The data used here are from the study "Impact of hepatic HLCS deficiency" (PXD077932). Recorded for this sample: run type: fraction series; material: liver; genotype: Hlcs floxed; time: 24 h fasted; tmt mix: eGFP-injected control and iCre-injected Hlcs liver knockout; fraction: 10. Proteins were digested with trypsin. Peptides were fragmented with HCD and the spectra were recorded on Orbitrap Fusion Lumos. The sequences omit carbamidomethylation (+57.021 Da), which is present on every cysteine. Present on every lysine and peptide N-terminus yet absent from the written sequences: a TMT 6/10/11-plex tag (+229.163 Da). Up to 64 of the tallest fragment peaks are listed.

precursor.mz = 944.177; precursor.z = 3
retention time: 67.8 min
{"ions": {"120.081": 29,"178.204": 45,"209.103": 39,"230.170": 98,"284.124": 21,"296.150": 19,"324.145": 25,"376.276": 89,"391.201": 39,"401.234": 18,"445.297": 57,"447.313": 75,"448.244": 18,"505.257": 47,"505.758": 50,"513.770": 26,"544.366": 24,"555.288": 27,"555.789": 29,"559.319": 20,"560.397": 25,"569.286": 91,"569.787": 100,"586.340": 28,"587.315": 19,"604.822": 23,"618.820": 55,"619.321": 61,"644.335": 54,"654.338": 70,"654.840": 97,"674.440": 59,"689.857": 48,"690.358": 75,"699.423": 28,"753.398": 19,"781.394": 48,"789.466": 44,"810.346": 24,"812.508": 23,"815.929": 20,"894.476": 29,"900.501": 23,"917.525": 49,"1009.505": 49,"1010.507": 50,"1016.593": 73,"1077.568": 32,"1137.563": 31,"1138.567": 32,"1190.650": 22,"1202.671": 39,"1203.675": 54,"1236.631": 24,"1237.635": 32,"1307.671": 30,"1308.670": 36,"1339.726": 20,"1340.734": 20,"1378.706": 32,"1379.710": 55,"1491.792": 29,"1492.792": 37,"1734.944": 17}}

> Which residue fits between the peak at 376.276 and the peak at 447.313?
Here the gap is 71.037, a match for alanine (A) with its residue mass of 71.037.

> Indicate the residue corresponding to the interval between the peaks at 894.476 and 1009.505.
Spacing 115.029 -> aspartate (D), residue mass 115.027.

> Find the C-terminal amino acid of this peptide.
K (lysine).

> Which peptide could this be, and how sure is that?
{"GNWGHLDQVAALHWVQDNIAK": "99%"}

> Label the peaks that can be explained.
230.170 = whole tag, 296.150 = internal HW-28, 324.145 = internal HW, 376.276 = y1, 391.201 = b5(2+), 401.234 = b2, 447.313 = y2, 505.257 = b7(2+), 505.758 = b7(2+) M+1, 559.319 = a3, 560.397 = y3, 569.286 = b8(2+), 569.787 = b8(2+) M+1, 587.315 = b3, 618.820 = b9(2+), 619.321 = b9(2+) M+1, 644.335 = b4, 654.338 = b10(2+), 654.840 = b10(2+) M+1, 674.440 = y4, 689.857 = b11(2+), 690.358 = b11(2+) M+1, 753.398 = a5, 781.394 = b5, 789.466 = y5, 894.476 = b6, 900.501 = y6-17, 917.525 = y6, 1009.505 = b7, 1010.507 = b7 M+1, 1016.593 = y7, 1137.563 = b8, 1138.567 = b8 M+1, 1202.671 = y8, 1203.675 = y8 M+1, 1236.631 = b9, 1237.635 = b9 M+1, 1307.671 = b10, 1308.670 = b10 M+1, 1339.726 = y9, 1340.734 = y9 M+1, 1378.706 = b11, 1491.792 = b12, 1492.792 = b12 M+1